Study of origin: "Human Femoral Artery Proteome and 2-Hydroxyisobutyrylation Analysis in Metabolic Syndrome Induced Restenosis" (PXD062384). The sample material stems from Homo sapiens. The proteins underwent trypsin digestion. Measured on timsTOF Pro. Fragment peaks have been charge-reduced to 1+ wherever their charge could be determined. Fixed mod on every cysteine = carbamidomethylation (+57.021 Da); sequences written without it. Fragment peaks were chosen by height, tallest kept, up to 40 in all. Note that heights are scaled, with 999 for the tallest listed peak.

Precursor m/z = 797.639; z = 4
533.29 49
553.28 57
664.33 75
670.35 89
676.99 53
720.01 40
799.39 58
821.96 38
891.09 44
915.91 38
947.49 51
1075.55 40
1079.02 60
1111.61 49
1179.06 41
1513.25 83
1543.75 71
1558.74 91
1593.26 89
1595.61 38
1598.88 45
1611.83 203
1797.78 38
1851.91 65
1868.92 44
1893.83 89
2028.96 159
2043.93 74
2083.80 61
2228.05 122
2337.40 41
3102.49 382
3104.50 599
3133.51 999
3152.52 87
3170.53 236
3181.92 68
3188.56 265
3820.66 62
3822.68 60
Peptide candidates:
1. EK[Hex]VAQLEAQCQEPCKDTVQIHDITGK [low, 40%]
Measured neutral mass: 3186.527 Da
Fragment matches: 533.29 = y5 | 670.35 = y6 | 676.99 = y17^3 | 1079.02 = y18^2 | 1111.61 = y10 | 1179.06 = y20^2 | 1611.83 = y14 | 1851.91 = y16-NH3 | 1868.92 = y16 | 2028.96 = y17 | 2228.05 = y19